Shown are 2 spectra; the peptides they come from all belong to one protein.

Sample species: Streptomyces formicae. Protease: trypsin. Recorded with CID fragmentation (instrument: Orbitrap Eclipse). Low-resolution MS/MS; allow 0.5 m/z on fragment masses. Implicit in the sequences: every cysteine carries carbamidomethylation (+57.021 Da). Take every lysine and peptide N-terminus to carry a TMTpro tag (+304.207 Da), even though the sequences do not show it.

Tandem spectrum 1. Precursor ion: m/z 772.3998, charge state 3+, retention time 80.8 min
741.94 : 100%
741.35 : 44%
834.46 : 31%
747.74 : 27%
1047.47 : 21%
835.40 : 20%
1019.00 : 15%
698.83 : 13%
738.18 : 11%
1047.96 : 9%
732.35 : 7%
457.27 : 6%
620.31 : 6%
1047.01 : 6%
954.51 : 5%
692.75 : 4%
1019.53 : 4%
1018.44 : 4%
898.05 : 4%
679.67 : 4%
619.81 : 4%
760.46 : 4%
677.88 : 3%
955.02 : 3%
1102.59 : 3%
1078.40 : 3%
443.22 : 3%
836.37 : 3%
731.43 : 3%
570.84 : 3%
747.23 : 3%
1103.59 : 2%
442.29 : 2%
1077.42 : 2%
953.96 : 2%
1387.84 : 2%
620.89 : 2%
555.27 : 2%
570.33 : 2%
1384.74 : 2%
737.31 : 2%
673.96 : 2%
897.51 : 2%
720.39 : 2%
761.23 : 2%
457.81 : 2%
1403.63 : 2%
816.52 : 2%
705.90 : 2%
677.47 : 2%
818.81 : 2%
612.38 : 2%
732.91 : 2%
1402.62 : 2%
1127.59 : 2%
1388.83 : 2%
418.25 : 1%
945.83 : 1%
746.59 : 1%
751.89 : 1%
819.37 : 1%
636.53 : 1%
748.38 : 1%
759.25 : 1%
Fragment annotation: b6(2+) 457.27, b9(2+) 619.81, b12-H2O(2+) 732.35, b12(2+) 741.35, y9 834.46, y9 13C 835.40, b17(2+) 953.96, b18(2+) 1019.00, b19(2+) 1047.47, y12 1077.42
Likeliest peptide: IHTSGLPEVDGAPGGTLEGFG, probability 99%

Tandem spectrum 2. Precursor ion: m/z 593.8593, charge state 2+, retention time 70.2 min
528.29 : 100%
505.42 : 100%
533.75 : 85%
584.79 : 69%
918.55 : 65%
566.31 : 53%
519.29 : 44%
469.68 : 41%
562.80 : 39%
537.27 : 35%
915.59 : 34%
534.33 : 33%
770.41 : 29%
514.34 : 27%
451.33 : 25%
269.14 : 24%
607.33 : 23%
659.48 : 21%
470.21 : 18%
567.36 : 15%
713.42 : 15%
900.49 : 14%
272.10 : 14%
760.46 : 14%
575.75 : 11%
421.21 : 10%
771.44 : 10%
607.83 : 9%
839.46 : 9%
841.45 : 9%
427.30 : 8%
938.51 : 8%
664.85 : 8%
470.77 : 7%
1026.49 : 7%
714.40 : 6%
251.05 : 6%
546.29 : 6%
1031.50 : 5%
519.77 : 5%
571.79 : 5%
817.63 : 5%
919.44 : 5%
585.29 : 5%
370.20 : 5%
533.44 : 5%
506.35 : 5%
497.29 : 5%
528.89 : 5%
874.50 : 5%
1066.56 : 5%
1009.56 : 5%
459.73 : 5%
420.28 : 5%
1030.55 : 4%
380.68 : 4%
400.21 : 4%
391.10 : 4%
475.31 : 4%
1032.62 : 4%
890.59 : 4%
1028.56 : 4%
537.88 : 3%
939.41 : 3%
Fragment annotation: y2-H2O 251.05, y2 269.14, y3 370.20, y4 427.30, b2 475.31, y5 528.29, b3 546.29, precursor-H2O(2+) 584.79, b4 659.48, b5 760.46, b6 817.63, a7 890.59, b7-H2O 900.49, b7 918.55, b7 13C 919.44
Likeliest peptide: GLAITGTHL, probability 99%

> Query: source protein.
DUF676 domain-containing protein (KY5_3666, A0A291QB45).

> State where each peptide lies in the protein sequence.
GLAITGTHL (277-285), IHTSGLPEVDGAPGGTLEGFG (309-329).

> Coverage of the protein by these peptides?
In residues: 30 of 413, or 7%.